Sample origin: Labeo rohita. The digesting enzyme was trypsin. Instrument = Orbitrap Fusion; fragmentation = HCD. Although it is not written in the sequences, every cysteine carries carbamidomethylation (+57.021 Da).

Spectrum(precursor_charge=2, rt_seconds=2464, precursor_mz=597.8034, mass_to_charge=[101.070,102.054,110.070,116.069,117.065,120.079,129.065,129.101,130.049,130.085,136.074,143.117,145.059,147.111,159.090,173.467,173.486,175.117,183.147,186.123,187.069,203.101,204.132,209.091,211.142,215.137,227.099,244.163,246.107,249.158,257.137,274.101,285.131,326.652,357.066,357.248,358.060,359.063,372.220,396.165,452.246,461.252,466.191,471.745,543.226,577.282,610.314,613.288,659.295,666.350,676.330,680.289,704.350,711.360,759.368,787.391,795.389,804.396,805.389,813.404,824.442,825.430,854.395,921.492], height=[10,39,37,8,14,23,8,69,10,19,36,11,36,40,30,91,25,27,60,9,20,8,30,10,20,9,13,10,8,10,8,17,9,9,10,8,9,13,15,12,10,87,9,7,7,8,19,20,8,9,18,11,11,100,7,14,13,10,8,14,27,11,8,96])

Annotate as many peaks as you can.
147.111 -> y1; 610.314 -> y5; 711.360 -> y6; 824.442 -> y7; 921.492 -> y8; 461.252 -> y8++; 145.059 -> b2; 274.101 -> b3; 129.101 -> y1-H2O; 130.085 -> y1-NH3; 452.246 -> y8-H2O++; 117.065 -> a2; 246.107 -> a3; 466.191 -> int. TSNY; 102.054 -> imm(E); 136.074 -> imm(Y)

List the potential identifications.
SGEPITSNYVK - confident

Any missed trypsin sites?
Zero.

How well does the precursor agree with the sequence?
Calculated m/z 597.8037 implies an error of -0.5 ppm.

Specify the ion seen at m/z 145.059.
For m/z 145.059, the assignment is b2: the first 2 residues (SG), charge 1+.

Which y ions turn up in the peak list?
y1, y5, y6, y7 and y8.